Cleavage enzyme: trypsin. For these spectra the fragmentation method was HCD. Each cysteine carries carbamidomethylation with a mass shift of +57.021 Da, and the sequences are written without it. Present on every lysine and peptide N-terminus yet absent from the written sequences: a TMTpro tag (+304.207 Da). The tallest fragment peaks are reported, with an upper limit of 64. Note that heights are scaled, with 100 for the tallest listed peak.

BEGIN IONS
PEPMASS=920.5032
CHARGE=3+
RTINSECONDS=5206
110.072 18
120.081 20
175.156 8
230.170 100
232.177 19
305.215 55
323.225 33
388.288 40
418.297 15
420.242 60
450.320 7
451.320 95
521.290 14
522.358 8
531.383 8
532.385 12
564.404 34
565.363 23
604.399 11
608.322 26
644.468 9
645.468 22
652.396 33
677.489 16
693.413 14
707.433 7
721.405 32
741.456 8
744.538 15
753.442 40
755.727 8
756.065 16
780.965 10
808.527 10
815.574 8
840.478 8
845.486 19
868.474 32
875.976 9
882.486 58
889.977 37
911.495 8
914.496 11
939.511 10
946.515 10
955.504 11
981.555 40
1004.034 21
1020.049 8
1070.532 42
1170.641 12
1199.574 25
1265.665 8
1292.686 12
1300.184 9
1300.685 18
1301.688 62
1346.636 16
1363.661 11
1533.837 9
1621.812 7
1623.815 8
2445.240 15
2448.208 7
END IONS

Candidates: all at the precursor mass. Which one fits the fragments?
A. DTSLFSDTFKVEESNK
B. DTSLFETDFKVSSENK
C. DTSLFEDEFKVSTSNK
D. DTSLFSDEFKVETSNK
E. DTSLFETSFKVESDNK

Chosen: D (DTSLFSDEFKVETSNK). Totals of matched b and y ions: 15 for A, 10 for B, 14 for C, 24 for D and 10 for E.

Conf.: confident, 99%
Marked peaks: 451.320 y1, 420.242 b1, 882.486 y5, 305.215 cleaved tag, 1070.532 b7, 753.442 y4, 981.555 y6, 889.977 b10^2, 652.396 y3, 868.474 b5, 721.405 b4, 608.322 b3, 1199.574 b8, 565.363 y2, 1004.034 b12^2, 120.081 F immonium, 845.486 y9^2, 1346.636 b9, 693.413 a4, 521.290 b2, 1170.641 y15^2, 955.504 b6, 914.496 precursor-H2O^3, 780.965 y8^2, 939.511 b11^2, 946.515 y11^2, 1020.049 y12^2, 840.478 a5, 707.433 y7^2